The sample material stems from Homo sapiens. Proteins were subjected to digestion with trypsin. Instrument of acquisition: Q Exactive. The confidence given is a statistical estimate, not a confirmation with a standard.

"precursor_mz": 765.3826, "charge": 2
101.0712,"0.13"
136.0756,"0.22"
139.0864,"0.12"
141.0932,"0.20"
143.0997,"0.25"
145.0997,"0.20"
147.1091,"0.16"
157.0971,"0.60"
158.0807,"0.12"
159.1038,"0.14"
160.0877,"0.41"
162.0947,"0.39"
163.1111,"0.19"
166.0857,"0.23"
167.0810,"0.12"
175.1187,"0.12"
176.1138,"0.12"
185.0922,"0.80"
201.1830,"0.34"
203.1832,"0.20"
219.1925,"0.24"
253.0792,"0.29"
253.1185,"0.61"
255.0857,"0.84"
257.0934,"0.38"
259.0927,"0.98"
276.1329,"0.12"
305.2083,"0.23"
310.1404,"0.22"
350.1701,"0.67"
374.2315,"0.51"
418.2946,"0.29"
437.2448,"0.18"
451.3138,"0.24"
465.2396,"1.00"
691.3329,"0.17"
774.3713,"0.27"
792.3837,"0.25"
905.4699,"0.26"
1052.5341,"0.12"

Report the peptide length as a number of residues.
Peptide length = 10 residues.

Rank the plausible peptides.
(itraq8)-C(cam)PETLFQPSF - 0.99

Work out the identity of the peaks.
y1 166.0857, y2 253.1185, y3 350.1701, b1 465.2396, b3 691.3329, b4 792.3837, b5 905.4699, b6 1052.5341, b4-H2O 774.3713, a1 437.2448, imm. Q 101.0712